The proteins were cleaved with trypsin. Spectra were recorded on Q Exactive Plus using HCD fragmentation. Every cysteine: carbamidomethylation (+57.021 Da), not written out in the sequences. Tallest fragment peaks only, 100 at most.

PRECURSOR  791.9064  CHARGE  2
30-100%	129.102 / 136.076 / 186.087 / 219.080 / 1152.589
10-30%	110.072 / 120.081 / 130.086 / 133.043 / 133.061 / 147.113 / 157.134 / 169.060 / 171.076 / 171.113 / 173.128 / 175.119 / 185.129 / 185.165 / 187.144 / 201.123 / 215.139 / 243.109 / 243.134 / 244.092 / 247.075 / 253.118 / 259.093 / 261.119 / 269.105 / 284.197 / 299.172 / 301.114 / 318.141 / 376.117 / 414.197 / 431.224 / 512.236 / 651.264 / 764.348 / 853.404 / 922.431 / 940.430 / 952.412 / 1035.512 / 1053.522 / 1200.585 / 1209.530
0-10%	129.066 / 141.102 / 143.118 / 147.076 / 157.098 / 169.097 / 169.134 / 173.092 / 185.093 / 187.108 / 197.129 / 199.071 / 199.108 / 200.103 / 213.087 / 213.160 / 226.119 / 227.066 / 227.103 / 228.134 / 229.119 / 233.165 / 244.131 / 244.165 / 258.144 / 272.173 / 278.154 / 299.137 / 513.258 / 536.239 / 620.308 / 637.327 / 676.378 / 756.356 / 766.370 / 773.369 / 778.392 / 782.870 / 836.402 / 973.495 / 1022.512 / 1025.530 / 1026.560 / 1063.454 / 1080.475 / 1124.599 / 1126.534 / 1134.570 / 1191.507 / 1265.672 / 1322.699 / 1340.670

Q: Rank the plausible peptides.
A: LASLHDESSIVIGQN
Confidence: confident

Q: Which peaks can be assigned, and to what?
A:
1152.589: b11
1035.512: b10-H2O
110.072: H immonium
301.114: y3-NH3
244.092: y2-NH3
243.109: y2-H2O
318.141: y3
1053.522: b10
431.224: y4
940.430: b9
299.172: IGQ internal
261.119: y2
185.129: b2
133.061: y1
922.431: b9-H2O
157.134: a2
414.197: y4-NH3
853.404: b8
1265.672: b12
766.370: b7
1134.570: b11-H2O
637.327: b6
244.165: a3
1322.699: b13
1025.530: a10
1124.599: a11